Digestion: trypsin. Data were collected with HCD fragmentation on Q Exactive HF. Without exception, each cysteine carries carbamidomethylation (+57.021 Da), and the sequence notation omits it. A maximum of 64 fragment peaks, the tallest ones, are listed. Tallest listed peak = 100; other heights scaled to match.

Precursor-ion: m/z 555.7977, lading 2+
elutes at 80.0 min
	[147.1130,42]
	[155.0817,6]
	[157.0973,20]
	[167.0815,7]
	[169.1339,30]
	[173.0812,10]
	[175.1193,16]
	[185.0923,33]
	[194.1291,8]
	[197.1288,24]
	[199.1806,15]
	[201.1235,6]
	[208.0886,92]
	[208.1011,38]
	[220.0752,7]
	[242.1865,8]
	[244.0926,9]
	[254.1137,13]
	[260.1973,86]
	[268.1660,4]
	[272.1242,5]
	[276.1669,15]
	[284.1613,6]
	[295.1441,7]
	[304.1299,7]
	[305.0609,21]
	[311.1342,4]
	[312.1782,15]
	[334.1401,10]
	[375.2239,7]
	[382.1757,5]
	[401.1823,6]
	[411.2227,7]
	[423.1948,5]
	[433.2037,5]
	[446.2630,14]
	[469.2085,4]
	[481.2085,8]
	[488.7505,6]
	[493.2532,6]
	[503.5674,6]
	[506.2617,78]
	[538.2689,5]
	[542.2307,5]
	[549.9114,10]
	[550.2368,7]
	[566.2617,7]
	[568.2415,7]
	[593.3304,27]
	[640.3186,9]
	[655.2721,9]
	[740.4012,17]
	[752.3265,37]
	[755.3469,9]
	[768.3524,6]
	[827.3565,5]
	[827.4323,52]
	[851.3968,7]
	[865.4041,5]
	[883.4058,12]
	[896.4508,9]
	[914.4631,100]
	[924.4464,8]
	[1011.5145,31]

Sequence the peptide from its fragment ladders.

Precursor m/z 555.7977, charge 2+, neutral mass 1109.581 Da.

Reading from the C-terminal end, the y series starts at water plus a proton (19.018):
y1 147.1130: +128.0952 = K
y2 260.1973: +113.0843 = L/I
y3 375.2239: +115.0266 = D
y4 446.2630: +71.0391 = A
y5 593.3304: +147.0674 = F
y6 740.4012: +147.0708 = F
y7 827.4323: +87.0311 = S
y8 914.4631: +87.0308 = S
y9 1011.5145: +97.0514 = P
From the end of the y ladder to the whole peptide (MH+): 99.07 = V

The b ions, taken from the N-terminus, build up from a proton (1.007):
b2 197.1288: +196.1215 = perhaps P + V (order unknown)
b3 284.1613: +87.0325 = S
b(n) 851.3968: +567.2355 = an unread stretch
From the last b ion to the whole peptide (MH+, less water): 241.18 = perhaps K + L/I (order unknown)

matched_peptide = VPSSFFADIK; calculated_mass = 1109.576 Da. These steps cannot tell L from I.

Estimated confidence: 0.99
Explained peaks:
914.46  y8
260.20  y2
506.26  y9++
827.43  y7
147.11  y1
185.09  internal-PS
1011.51  y9
169.13  a2
593.33  y5
197.13  b2
157.10  internal-PS-CO
740.40  y6
446.26  y4
254.11  internal-PSS-H2O
334.14  internal-FAD
896.45  y8-H2O
242.19  y2-H2O
481.21  internal-FFAD
375.22  y3
566.26  internal-PSSFF
851.40  b8
167.08  internal-PS-H2O
295.14  internal-FF
284.16  b3
382.18  internal-SFF
272.12  internal-PSS
469.21  internal-SSFF